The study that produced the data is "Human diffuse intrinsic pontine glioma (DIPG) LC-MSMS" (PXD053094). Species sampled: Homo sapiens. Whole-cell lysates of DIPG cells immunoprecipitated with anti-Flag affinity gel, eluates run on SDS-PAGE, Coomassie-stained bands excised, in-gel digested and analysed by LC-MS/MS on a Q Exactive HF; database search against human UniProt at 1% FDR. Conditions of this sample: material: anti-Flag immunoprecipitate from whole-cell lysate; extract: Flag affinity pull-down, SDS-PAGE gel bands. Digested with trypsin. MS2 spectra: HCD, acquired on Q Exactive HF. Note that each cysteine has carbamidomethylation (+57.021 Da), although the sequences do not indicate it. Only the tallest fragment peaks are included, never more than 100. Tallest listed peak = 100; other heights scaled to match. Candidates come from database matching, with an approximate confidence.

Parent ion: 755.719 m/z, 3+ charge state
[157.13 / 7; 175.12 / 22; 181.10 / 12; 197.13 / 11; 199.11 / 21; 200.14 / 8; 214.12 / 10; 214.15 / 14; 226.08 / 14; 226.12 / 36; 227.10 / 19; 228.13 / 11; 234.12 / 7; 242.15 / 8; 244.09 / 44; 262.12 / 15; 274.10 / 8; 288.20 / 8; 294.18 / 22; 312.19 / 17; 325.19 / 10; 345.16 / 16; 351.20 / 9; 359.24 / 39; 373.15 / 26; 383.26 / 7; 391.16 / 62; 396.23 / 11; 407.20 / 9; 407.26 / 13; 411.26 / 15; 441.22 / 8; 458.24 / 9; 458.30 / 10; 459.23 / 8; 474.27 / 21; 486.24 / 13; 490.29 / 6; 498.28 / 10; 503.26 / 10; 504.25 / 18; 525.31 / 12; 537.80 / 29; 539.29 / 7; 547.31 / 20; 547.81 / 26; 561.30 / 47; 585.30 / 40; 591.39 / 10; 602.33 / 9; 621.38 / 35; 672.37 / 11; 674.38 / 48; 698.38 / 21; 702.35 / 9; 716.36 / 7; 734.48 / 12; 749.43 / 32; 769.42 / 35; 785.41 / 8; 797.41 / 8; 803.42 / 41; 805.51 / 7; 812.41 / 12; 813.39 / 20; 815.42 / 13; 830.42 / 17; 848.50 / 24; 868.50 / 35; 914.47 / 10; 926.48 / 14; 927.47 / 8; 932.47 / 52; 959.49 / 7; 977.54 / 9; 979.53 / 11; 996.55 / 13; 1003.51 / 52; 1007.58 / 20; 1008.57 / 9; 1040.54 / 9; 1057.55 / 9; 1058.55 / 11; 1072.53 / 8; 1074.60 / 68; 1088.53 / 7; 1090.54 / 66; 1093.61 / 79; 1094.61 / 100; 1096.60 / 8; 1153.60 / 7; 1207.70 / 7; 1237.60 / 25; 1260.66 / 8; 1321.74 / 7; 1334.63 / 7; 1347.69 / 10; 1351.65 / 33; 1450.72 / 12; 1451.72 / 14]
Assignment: ENFIPTIVNFSAEEISDAIR
Conf.: very high, 99%
Modified residues: none
Molecular formula: C101H157N25O34
Matched intensity: 41%
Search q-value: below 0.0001
Neutral mass: 2264.135 Da
Residues whose order the peaks leave open: E1-N2, P5-T6
Ions assigned: y1 = 175.12, y2 = 288.20, y3 = 359.24, y4 = 474.27, y5 = 561.30, y6 = 674.38, y7 = 803.42, y8 = 932.47, y9 = 1003.51, y10 = 1090.54, y11 = 1237.60, y12 = 1351.65, y13 = 1450.72, b2 = 244.09, b3 = 391.16, b4 = 504.25, b6 = 702.35, b7 = 815.42, y7-H2O = 785.41, y10-H2O = 1072.53, y12-NH3 = 1334.63, b2-H2O = 226.08, b3-H2O = 373.15, b4-H2O = 486.24, internal-SDA = 274.10, internal-IPT-H2O = 294.18, internal-IPT = 312.19, internal-PTIV = 411.26, internal-PTIVN = 525.31, internal-PTIVNF = 672.37, y13 iso1 = 1451.72